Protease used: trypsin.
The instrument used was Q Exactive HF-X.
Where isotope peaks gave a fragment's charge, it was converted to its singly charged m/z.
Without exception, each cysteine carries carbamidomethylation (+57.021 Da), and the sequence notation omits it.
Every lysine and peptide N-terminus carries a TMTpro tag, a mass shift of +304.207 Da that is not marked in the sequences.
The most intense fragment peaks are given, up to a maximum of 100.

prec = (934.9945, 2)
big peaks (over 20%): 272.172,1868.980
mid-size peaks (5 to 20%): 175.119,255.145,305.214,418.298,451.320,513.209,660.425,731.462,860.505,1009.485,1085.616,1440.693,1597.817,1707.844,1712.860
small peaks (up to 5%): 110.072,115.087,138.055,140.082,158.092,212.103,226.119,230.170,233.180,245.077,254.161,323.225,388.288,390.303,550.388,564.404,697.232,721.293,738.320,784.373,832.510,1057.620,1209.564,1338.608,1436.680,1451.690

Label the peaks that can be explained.
y2+ (272.172) | precursor+ (1868.980) | b5+ (860.505) | b1+ (418.298) | y1+ (175.119) | y8+ (1009.485) | b3+ (660.425) | PNWD internal (513.209) | b4+ (731.462) | b11+ (1597.817) | b7+ (1085.616) | y2-NH3+ (255.145) | whole tag (305.214) | a1+ (390.303) | y12+ (1451.690) | PQPNWD internal (738.320) | y10+ (1209.564) | y6+ (784.373) | a5+ (832.510) | y2-H2O+ (254.161) | y11+ (1338.608) | PN internal (212.103) | a7+ (1057.620) | PQ internal (226.119) | y1-NH3+ (158.092)

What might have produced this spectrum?
LLEAEPQPNWDPR
Estimated confidence: 99%

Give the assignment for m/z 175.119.
The annotation at m/z 175.119 is y1+, which stands for the last residue (R), charge 1+.

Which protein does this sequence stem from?
Vipericidin (CATHPb4, A0A2P1AGE8), residues 48 to 60.